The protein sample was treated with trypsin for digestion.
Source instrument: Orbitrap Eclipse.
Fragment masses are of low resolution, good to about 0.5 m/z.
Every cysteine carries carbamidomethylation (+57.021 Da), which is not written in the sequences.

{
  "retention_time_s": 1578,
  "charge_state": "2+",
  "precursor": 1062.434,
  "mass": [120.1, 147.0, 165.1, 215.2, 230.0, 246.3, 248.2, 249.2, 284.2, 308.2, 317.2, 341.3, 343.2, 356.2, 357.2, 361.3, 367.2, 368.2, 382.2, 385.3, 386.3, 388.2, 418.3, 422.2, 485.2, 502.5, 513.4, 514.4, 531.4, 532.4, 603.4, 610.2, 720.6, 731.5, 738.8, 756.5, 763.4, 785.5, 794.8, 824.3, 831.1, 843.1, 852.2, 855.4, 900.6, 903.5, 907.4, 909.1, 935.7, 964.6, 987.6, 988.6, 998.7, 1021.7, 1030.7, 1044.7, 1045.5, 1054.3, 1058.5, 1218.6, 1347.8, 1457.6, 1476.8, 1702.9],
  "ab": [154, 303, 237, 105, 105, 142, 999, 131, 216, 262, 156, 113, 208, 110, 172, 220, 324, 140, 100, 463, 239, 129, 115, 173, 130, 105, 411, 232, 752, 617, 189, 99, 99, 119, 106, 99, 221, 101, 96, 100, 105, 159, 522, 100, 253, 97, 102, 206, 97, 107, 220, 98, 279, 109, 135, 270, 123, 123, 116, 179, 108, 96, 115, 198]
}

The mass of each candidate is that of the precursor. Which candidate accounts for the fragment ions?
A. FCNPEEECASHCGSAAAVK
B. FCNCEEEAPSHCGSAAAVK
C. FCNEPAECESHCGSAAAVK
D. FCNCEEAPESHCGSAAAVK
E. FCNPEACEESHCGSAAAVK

Answer: A
Matches among the b and y ions: 19 for A, 14 for B, 16 for C, 14 for D and 16 for E.

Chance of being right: 99%
Peak assignments: 852.2 y16++, 147.0 y1, 308.2 b2, 900.6 y9, 763.4 y8, 987.6 y10, 909.1 y17++, 603.4 y7, 1218.6 y12, 422.2 b3, 843.1 y16-H2O++, 317.2 y3, 246.3 y2, 388.2 y4, 1058.5 y11, 1476.8 y14, 738.8 y14++, 988.6 y10 M+1